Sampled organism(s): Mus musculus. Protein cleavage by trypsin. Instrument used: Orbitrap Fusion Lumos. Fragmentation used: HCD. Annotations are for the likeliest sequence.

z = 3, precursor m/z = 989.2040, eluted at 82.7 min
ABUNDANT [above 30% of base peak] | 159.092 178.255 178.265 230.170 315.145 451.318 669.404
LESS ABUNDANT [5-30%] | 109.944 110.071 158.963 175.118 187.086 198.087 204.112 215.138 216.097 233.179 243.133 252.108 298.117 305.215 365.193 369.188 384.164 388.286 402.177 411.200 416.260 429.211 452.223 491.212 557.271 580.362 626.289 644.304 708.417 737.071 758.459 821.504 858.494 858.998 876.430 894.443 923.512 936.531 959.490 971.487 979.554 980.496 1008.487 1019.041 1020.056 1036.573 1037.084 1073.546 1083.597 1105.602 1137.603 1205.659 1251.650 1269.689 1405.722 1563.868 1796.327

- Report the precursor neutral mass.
  2964.590 Da, found by subtracting 1.00728 from the m/z and multiplying the difference by 3.

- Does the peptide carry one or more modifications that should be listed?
  Yes - a TMTpro tag on K13 and a TMTpro tag on K19.

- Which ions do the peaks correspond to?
  110.07 (immonium H), 159.09 (immonium W), 198.09 (internal QS-H2O), 215.14 (a(2)), 216.10 (internal QS), 243.13 (b(2)), 252.11 (internal HN), 305.22 (whole tag), 315.15 (internal WQ), 365.19 (internal IHN), 384.16 (internal WQS-H2O), 402.18 (internal WQS), 411.20 (b(3)-H2O), 429.21 (b(3)), 451.32 (y(1)), 452.22 (internal SIHN), 557.27 (b(4)), 580.36 (y(2)), 626.29 (b(5)-H2O), 644.30 (b(5)), 708.42 (y(3)), 758.46 (y(7)++), 821.50 (y(4)), 858.49 (y(9)++), 859.00 (y(9)++ isotope), 876.43 (b(7)-H2O), 894.44 (b(7)), 936.53 (y(5)), 979.55 (y(11)++), 980.50 (a(8)), 1008.49 (b(8)), 1036.57 (y(12)++), 1083.60 (y(6))

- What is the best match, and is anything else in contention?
    ELWQSIHNLEAEK[+304.2071]FDLQEK[+304.2071] (99%)

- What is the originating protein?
  Troponin T, cardiac muscle (Tnnt2, P50752), residues 248 to 266.

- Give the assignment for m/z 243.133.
  At m/z 243.133: b(2), corresponding to the first 2 residues (EL), charge 1+.